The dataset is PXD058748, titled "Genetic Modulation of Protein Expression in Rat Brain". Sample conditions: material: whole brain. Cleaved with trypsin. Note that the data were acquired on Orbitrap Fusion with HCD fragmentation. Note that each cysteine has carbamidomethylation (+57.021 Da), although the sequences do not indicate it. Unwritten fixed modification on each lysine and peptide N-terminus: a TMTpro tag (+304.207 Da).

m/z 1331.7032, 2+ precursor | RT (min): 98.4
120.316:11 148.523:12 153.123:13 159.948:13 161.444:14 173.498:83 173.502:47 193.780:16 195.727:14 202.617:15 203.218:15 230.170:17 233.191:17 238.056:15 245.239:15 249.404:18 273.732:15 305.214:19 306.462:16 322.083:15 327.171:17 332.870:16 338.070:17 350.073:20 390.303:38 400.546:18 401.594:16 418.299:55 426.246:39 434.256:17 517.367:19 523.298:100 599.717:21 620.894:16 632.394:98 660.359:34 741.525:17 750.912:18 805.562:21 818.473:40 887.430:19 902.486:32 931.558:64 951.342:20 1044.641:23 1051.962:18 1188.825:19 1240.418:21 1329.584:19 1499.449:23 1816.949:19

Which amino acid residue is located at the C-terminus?
Arginine, i.e. R.

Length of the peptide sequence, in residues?
Peptide length = 20 residues.

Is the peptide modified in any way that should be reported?
None to report.

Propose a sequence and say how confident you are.
LVDWIILQCAEDIEHPPPGR
Assignment confidence: high

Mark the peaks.
ion	m/z
tag ion	305.214
a1	390.303
b1	418.299
y4	426.246
b2	517.367
y5	523.298
b3	632.394
y6	660.359
b4	818.473
y8	902.486
b5	931.558
b6	1044.641